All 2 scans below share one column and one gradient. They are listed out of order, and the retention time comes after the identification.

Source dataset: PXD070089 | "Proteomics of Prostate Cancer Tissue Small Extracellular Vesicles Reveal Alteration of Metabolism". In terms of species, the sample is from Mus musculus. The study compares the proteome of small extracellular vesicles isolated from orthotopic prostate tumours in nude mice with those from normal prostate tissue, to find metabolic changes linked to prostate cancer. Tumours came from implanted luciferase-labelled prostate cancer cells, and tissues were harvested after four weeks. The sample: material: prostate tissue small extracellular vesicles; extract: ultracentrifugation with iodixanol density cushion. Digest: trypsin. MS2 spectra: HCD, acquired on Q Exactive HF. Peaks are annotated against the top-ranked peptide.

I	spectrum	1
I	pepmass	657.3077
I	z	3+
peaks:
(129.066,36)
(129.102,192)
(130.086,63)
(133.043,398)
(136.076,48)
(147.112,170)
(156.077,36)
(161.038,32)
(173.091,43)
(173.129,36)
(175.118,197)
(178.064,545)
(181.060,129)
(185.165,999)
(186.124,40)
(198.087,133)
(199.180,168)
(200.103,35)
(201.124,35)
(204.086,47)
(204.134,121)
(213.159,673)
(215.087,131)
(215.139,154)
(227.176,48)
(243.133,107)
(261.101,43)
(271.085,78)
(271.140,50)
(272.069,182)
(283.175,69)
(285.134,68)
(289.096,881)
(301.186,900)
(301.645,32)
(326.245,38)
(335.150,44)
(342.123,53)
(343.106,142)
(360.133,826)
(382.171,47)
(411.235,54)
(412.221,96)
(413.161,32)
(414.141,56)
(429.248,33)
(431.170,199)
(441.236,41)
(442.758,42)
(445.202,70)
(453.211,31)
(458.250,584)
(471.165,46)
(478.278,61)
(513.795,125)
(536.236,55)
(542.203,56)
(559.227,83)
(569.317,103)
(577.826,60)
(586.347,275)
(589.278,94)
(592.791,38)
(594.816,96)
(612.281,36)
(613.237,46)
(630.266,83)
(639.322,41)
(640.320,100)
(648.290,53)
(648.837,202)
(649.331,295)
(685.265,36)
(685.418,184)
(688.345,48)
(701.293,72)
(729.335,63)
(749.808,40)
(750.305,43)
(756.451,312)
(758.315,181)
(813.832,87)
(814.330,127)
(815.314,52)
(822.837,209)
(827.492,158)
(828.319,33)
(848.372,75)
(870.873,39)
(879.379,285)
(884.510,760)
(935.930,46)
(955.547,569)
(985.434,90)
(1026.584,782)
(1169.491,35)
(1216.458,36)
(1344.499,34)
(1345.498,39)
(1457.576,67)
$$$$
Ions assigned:
a2	185.165
y3	301.186
b2	213.159
immonium C(cam)	133.043
y14++	879.379
y13++	822.837
y1-H2O	129.102
y12++	758.315
y1	147.112
y13-NH3++	814.330
y2	204.134
y4-NH3	412.221
y5	589.278
y8	985.434
y13-H2O++	813.832
y7	848.372
y11++	701.293
y3-H2O	283.175
y1-NH3	130.086
y4-H2O	411.235
y6	688.345
y15++	935.930
y12-NH3++ isotope	750.305
y2-H2O	186.124
y12-NH3++	749.808
y14-NH3++	870.873
b3	326.245
y4	429.248
Best match: VLIENC(cam)QQHC(cam)VC(cam)QPGK
Reliability: 99%
tR = 16.9 min

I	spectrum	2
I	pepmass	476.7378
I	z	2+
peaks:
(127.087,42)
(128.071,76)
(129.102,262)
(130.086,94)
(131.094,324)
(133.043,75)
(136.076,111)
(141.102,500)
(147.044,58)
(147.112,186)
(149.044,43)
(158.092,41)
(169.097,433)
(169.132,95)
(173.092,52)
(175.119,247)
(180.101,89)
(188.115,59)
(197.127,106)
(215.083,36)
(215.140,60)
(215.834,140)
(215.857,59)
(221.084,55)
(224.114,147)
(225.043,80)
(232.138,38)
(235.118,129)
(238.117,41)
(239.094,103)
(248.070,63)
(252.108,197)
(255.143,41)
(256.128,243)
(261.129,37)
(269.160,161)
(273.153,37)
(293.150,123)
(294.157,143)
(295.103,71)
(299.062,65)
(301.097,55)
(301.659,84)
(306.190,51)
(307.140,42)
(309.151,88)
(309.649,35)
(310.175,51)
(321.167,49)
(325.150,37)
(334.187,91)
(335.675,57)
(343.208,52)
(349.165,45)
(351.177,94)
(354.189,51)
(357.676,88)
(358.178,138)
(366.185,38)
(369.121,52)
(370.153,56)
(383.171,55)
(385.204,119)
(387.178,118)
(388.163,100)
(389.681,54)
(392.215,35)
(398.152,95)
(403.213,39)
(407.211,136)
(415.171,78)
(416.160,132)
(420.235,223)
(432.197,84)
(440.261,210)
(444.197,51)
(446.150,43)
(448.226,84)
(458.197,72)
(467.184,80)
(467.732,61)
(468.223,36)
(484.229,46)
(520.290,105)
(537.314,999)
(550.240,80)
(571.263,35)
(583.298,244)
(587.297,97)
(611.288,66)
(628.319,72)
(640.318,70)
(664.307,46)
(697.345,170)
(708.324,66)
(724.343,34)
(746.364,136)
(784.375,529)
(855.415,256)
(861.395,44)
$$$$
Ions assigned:
y5	537.314
y7	784.375
a2	141.102
b2	169.097
y8	855.415
y1	175.119
b3	256.128
y4	440.261
y6	697.345
y5++	269.160
b4	416.160
y5-NH3	520.290
a4	388.163
b4-H2O	398.152
immonium C(cam)	133.043
precursor-H2O++	467.732
y3	343.208
b3-H2O	238.117
y1-NH3	158.092
precursor-NH3++	468.223
Best match: PASC(cam)PPPAR
Reliability: 99%
tR = 8.1 min